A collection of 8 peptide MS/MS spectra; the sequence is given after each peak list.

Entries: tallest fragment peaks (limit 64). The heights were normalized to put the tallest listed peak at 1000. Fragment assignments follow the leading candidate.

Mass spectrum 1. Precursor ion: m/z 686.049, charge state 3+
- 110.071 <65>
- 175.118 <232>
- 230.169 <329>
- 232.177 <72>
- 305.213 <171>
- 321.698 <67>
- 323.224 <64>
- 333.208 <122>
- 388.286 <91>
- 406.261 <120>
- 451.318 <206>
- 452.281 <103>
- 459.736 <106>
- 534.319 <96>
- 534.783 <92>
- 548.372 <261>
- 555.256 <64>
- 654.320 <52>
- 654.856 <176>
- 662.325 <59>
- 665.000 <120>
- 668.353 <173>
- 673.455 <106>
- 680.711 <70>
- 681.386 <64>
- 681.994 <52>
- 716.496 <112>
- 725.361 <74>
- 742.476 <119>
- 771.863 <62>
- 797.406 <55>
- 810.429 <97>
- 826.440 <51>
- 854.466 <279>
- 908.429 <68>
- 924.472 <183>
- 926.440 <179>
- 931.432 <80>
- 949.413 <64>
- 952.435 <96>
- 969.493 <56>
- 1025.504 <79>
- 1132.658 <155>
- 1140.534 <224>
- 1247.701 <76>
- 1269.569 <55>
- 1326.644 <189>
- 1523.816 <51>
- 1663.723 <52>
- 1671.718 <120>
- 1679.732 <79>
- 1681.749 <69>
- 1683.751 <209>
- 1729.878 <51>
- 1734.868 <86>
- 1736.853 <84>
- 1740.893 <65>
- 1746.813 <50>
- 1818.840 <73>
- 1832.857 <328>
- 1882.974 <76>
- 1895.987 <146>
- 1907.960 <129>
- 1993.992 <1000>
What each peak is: 175.118 [y1 +R] | 1132.658 [y7] | 406.261 [b1 +[TMTpro]-T] | 534.319 [b2 +Q] | 681.386 [b3 +F] | 810.429 [b4 +E] | 924.472 [b5 +N] | 305.213 [intact tag]
Best hit: [TMTpro]-TQFENPVEEAK[TMTpro]R
Estimated probability: 90%
Could also be: none in contention
Matched intensity: 14% | Source protein: Membrane-associated guanylate kinase, WW and PDZ domain-containing protein 3 (Magi3, Q9EQJ9) | Position in protein: 368-379 | Precursor neutral mass: 2055.125 Da | Residues whose order the peaks leave open: P6-K11

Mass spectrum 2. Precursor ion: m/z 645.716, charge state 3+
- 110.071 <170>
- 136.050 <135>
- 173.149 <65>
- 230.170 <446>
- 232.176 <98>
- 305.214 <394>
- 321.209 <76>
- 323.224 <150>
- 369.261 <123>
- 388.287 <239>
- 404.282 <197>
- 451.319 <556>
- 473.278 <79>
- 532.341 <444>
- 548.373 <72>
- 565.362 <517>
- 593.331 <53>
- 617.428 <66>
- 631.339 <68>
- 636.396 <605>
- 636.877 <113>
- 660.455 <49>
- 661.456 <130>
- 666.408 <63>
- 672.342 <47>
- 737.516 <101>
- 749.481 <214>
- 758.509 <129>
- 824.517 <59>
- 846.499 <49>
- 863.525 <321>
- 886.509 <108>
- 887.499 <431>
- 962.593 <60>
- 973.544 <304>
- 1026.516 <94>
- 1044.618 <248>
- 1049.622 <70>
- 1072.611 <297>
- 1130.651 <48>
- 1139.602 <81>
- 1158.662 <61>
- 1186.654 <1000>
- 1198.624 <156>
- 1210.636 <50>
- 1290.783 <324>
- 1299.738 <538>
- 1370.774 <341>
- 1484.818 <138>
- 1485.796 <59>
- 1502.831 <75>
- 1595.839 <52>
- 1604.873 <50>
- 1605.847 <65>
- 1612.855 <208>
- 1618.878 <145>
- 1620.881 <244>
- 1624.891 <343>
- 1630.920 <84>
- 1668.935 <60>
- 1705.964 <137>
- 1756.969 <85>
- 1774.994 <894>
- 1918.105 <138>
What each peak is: 451.319 [y1 +K[+304.2071]] | 565.362 [y2 +N] | 636.396 [y3 +A] | 749.481 [y4 +L] | 863.525 [y5 +N] | 962.593 [y6 +V] | 1049.622 [y7 +S] | 1198.624 [y8 +C[+45.9877]] | 737.516 [b1 +[+304.2071]-K[+304.2071]] | 369.261 [b1^2] | 886.509 [b2 +C[+45.9877]] | 973.544 [b3 +S] | 1072.611 [b4 +V] | 1186.654 [b5 +N] | 1299.738 [b6 +L] | 1370.774 [b7 +A] | 1484.818 [b8 +N] | 846.499 [y5-17] | 1044.618 [a4] | 1158.662 [a5] | 305.214 [intact tag]
Best hit: [+304.2071]-K[+304.2071]C[+45.9877]SVNLANK[+304.2071]
Estimated probability: 90%
Could also be: none in contention
Source protein: Four and a half LIM domains protein 1 (Fhl1, P97447) | Position in protein: 254-262 | Precursor neutral mass: 1934.126 Da

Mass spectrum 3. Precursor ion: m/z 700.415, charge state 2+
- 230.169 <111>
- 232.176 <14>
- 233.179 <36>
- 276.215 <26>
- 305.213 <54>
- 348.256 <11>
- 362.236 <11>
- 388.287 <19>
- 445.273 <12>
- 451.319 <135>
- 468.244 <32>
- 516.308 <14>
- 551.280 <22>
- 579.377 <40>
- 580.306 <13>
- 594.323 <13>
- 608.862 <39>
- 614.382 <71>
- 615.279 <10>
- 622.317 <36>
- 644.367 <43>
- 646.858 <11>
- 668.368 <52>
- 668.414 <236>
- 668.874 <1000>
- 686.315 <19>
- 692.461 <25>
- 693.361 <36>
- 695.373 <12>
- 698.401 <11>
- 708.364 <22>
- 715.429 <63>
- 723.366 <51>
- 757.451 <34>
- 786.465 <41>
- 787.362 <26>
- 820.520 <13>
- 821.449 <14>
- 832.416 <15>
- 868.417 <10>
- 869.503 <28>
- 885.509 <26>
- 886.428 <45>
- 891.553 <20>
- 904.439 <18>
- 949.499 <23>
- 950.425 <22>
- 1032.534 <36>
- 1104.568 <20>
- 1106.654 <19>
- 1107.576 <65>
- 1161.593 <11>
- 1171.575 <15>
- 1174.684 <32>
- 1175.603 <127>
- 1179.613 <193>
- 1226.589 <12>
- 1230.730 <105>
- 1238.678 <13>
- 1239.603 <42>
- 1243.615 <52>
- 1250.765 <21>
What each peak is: 451.319 [y1 +K[TMTpro]] | 579.377 [y2 +Q] | 692.461 [y3 +I] | 820.520 [y4 +Q] | 891.553 [y5 +A] | 362.236 [b1 +[TMTpro]-G] | 580.306 [b3 +M[Oxidation]A] | 708.364 [b4 +Q] | 821.449 [b5 +I] | 949.499 [b6 +Q] | 445.273 [b2-64] | 516.308 [b3-64] | 644.367 [b4-64] | 757.451 [b5-64] | 885.509 [b6-64] | 668.414 [prec-64^2] | 305.213 [intact tag]
Best hit: [TMTpro]-GM[Oxidation]AQIQK[TMTpro]
Estimated probability: 90%
Could also be: none in contention
Matched intensity: 22% | Precursor neutral mass: 1398.815 Da | Residues whose order the peaks leave open: none

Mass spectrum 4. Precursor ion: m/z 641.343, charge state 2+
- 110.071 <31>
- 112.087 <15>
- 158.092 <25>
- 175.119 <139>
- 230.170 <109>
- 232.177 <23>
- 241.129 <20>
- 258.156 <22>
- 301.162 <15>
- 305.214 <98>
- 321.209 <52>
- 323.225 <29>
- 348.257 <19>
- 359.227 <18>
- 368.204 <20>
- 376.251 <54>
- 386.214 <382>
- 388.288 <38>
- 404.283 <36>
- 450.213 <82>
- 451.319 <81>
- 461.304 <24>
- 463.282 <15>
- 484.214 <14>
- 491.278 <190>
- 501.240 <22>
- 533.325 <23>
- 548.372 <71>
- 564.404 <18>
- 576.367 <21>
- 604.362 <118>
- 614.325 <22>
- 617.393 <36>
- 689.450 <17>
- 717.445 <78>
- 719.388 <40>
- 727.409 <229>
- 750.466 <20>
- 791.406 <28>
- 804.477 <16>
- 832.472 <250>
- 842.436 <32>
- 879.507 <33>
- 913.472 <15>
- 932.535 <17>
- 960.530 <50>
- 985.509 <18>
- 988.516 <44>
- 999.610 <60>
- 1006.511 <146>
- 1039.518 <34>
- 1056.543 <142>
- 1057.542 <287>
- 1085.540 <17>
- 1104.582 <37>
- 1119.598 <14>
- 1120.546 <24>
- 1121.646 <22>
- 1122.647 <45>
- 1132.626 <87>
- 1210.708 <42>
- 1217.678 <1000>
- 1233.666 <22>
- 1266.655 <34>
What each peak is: 175.119 [y1 +R] | 450.213 [y3 +QM[Oxidation]] | 791.406 [y6 +ILD] | 376.251 [b1 +[TMTpro]-A] | 491.278 [b2 +D] | 604.362 [b3 +I] | 717.445 [b4 +L] | 832.472 [b5 +D] | 960.530 [b6 +Q] | 158.092 [y1-17] | 258.156 [y2-64] | 386.214 [y3-64] | 501.240 [y4-64] | 614.325 [y5-64] | 727.409 [y6-64] | 842.436 [y7-64] | 348.257 [a1] | 463.282 [a2] | 576.367 [a3] | 689.450 [a4] | 804.477 [a5] | 932.535 [a6] | 112.087 [imm R-17] | 305.214 [intact tag]
Best hit: [TMTpro]-ADILDQM[Oxidation]R
Estimated probability: 99%
Could also be: none in contention
Matched intensity: 41% | Source protein: Aspartoacylase (Aspa, Q8R3P0) | Position in protein: 188-195 | Precursor neutral mass: 1280.671 Da | Residues whose order the peaks leave open: none

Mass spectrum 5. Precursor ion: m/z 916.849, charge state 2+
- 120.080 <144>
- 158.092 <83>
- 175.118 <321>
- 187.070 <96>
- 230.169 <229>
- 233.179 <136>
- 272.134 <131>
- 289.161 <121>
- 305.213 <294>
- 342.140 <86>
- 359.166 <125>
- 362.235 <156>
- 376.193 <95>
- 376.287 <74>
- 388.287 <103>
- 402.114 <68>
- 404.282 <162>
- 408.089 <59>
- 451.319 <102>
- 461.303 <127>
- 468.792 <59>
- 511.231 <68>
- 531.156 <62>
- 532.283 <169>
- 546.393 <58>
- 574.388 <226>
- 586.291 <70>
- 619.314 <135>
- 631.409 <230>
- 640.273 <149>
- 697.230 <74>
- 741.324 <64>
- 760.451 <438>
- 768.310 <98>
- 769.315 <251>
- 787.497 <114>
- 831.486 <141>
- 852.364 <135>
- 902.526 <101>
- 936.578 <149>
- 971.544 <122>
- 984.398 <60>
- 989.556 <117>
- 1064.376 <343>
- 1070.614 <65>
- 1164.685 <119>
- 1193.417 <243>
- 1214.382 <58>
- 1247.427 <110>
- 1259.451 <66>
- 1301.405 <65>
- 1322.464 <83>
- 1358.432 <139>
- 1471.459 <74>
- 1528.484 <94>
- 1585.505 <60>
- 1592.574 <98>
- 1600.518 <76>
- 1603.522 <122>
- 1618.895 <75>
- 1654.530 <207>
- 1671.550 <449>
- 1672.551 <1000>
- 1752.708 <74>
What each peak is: 175.118 [y1 +R] | 289.161 [y2 +N] | 376.193 [y3 +S] | 532.283 [y5 +GV] | 619.314 [y6 +S] | 768.310 [y7 +C[+45.9877]] | 1064.376 [y9 +C[+45.9877]F] | 1193.417 [y10 +E] | 1322.464 [y11 +E] | 1471.459 [y12 +C[+45.9877]] | 362.235 [b1 +[+304.2071]-G] | 511.231 [b2 +C[+45.9877]] | 640.273 [b3 +E] | 769.315 [b4 +E] | 1214.382 [b7 +C[+45.9877]FC[+45.9877]] | 1301.405 [b8 +S] | 1358.432 [b9 +G] | 158.092 [y1-17] | 272.134 [y2-17] | 359.166 [y3-17] | 741.324 [a4] | 408.089 [internal C[+45.9877]EE] | 120.080 [imm F] | 305.213 [intact tag]
Best hit: [+304.2071]-GC[+45.9877]EEC[+45.9877]FC[+45.9877]SGVSNR
Estimated probability: 90%
Could also be: none in contention
Source protein: Laminin subunit alpha-2 (Lama2, Q60675) | Position in protein: 510-522 | Precursor neutral mass: 1831.683 Da

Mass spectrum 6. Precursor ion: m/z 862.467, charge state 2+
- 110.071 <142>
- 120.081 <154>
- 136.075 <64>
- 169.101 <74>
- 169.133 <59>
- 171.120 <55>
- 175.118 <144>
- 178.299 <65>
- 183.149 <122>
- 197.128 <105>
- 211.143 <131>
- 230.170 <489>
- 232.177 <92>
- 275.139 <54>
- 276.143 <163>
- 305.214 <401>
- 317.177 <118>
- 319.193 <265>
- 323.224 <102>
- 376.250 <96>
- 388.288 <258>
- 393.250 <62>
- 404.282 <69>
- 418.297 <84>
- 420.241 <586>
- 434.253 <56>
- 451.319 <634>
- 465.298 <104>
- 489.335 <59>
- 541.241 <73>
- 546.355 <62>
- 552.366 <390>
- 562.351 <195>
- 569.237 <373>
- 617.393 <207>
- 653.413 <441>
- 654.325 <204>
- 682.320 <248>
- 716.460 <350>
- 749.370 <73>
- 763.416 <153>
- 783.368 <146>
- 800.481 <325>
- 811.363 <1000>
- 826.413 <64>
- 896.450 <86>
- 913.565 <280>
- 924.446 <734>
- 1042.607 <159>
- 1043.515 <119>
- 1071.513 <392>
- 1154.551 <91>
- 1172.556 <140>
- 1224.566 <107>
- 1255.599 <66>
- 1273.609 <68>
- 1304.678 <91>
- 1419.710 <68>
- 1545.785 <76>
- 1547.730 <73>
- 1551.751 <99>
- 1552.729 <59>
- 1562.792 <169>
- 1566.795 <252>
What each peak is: 451.319 [y1 +K[+304.2071]] | 552.366 [y2 +T] | 653.413 [y3 +T] | 800.481 [y4 +F] | 913.565 [y5 +L] | 1042.607 [y6 +E] | 1304.678 [y8 +C[+45.9877]I] | 420.241 [b1 +[+304.2071]-D] | 569.237 [b2 +C[+45.9877]] | 682.320 [b3 +I] | 811.363 [b4 +E] | 924.446 [b5 +L] | 1071.513 [b6 +F] | 1172.556 [b7 +T] | 1273.609 [b8 +T] | 1154.551 [b7-18] | 1255.599 [b8-18] | 541.241 [a2] | 654.325 [a3] | 783.368 [a4] | 896.450 [a5] | 1043.515 [a6] | 120.081 [imm F] | 305.214 [intact tag]
Best hit: [+304.2071]-DC[+45.9877]IELFTTK[+304.2071]
Estimated probability: 90%
Could also be: none in contention
Source protein: Ubiquitin carboxyl-terminal hydrolase 15 (Usp15, Q8R5H1) | Position in protein: 790-798 | Precursor neutral mass: 1722.919 Da

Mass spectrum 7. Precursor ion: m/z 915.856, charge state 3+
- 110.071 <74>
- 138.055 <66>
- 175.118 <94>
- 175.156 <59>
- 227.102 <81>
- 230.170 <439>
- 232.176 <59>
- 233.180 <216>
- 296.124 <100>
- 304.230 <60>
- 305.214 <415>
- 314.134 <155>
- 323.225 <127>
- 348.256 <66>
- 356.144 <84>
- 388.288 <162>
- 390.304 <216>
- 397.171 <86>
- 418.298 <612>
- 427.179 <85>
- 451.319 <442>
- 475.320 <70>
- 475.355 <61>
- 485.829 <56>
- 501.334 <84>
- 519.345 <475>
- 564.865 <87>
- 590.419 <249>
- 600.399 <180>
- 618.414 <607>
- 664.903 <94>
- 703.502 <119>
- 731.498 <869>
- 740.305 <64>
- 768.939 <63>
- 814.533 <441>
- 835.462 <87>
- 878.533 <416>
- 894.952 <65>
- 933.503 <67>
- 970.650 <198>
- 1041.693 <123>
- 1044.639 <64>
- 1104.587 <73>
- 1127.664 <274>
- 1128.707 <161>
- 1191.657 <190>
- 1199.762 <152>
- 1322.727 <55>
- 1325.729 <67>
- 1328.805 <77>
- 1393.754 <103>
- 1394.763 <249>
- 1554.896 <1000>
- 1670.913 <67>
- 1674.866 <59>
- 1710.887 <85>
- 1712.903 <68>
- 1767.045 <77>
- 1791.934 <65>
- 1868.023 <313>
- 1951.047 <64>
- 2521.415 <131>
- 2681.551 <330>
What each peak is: 451.319 [y1 +K[TMTpro]] | 970.650 [y3 +SK[TMTpro]] | 485.829 [y3^2] | 1041.693 [y4 +A] | 564.865 [y5^2 +S] | 1199.762 [y6 +A] | 1328.805 [y7 +E] | 664.903 [y7^2] | 1554.896 [y9 +PE] | 835.462 [y10^2 +D] | 1868.023 [y12 +PT] | 418.298 [b1 +[TMTpro]-L] | 519.345 [b2 +T] | 618.414 [b3 +V] | 731.498 [b4 +L] | 878.533 [b5 +M[Oxidation]] | 1191.657 [b8 +PTD] | 768.939 [y9-18^2] | 501.334 [b2-18] | 600.399 [b3-18] | 814.533 [b5-64] | 1127.664 [b8-64] | 390.304 [a1] | 590.419 [a3] | 703.502 [a4] | 227.102 [internal PE] | 296.124 [internal PTD-18] | 314.134 [internal PTD] | 356.144 [internal PEE] | 427.179 [internal PEEA] | 305.214 [intact tag]
Best hit: [TMTpro]-LTVLM[Oxidation]PTDPEEASASK[TMTpro]K[TMTpro]
Estimated probability: 99%
Could also be: none in contention
Matched intensity: 70% | Source protein: Protein mono-ADP-ribosyltransferase PARP14 (Parp14, Q2EMV9) | Position in protein: 85-101 | Precursor neutral mass: 2744.546 Da | Residues whose order the peaks leave open: P6-T7, P9-E10, S15-K16

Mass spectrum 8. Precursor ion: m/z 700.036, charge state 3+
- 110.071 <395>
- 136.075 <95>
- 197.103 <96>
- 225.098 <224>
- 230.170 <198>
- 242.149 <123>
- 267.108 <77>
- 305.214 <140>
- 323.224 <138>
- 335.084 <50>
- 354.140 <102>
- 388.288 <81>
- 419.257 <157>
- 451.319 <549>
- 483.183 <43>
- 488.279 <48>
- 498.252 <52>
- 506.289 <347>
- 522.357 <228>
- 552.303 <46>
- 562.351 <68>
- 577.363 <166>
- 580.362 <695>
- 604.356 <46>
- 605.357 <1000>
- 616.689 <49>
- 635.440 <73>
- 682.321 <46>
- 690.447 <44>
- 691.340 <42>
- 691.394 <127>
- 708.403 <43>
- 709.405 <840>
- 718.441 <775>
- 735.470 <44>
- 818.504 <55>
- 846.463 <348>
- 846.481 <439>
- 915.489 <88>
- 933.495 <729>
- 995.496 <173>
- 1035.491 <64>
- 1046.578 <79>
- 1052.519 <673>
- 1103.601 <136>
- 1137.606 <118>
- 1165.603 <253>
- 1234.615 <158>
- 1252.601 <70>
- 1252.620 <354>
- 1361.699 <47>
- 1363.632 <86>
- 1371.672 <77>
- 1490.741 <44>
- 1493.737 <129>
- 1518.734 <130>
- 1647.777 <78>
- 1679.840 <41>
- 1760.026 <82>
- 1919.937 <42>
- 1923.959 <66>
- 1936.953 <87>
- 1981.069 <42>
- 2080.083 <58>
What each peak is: 451.319 [y1 +K[+304.2071]] | 580.362 [y2 +E] | 709.405 [y3 +E] | 846.463 [y4 +H] | 933.495 [y5 +S] | 1046.578 [y6 +I] | 1103.601 [y7 +G] | 552.303 [y7^2] | 1252.601 [y8 +C[+45.9877]] | 1493.737 [y10 +LQ] | 1679.840 [y12 +SV] | 419.257 [b1 +[+304.2071]-N] | 506.289 [b2 +S] | 605.357 [b3 +V] | 718.441 [b4 +L] | 995.496 [b6 +QC[+45.9877]] | 1052.519 [b7 +G] | 1165.603 [b8 +I] | 1518.734 [b11 +SHE] | 1647.777 [b12 +E] | 562.351 [y2-18] | 691.394 [y3-18] | 915.489 [y5-18] | 1363.632 [y9-17] | 682.321 [y9-17^2] | 488.279 [b2-18] | 1035.491 [b7-17] | 1234.615 [b9-18] | 1371.672 [b10-18] | 577.363 [a3] | 690.447 [a4] | 1137.606 [a8] | 1490.741 [a11] | 197.103 [internal SH-28] | 225.098 [internal SH] | 242.149 [internal LQ] | 267.108 [internal HE] | 335.084 [internal QC[+45.9877]G] | 354.140 [internal SHE] | 483.183 [internal SHEE] | 110.071 [imm H] | 305.214 [intact tag]
Best hit: [+304.2071]-NSVLQC[+45.9877]GISHEEK[+304.2071]
Estimated probability: 90%
Could also be: none in contention
Source protein: AMP deaminase 1 (Ampd1, Q3V1D3) | Position in protein: 683-695 | Precursor neutral mass: 2097.086 Da

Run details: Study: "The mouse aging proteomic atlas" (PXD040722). The sample is from Mus musculus. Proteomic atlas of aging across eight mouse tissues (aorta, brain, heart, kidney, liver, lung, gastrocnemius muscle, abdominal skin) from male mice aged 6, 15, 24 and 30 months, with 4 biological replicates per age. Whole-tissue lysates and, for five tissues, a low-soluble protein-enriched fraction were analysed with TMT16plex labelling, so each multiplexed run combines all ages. Digestion of the proteins employed trypsin. The instrument used was Orbitrap Fusion Lumos.